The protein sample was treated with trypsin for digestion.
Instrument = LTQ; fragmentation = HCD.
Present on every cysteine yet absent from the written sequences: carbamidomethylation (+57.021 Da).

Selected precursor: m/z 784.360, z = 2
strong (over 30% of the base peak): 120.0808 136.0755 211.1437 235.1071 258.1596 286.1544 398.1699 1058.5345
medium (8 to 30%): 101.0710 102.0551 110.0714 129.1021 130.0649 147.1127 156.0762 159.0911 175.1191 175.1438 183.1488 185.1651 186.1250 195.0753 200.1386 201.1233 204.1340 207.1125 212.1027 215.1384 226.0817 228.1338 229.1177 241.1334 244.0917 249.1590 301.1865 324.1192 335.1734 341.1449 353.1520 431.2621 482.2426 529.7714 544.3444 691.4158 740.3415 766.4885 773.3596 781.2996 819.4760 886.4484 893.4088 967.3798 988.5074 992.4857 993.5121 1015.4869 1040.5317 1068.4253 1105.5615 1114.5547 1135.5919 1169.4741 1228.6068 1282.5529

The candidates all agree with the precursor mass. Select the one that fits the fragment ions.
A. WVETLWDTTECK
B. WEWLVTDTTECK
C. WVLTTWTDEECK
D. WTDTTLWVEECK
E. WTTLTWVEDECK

C - WVLTTWTDEECK.

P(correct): 0.99
Fragment matches: 147.1127 = y1 +K; 781.2996 = y6; 967.3798 = y7 +W; 1068.4253 = y8 +T; 1169.4741 = y9 +T; 1282.5529 = y10 +L; 286.1544 = b2 +WV; 129.1021 = y1-H2O; 258.1596 = a2; 102.0551 = E immonium; 159.0911 = W immonium
Likely interfering peptide: NPENVELYQFMGK [z=2] - 204.1340 = y2; 212.1027 = b2; 335.1734 = y3; 341.1449 = b3; 482.2426 = y4; 773.3596 = y6; 886.4484 = y7; 1015.4869 = y8; 1114.5547 = y9; 1228.6068 = y10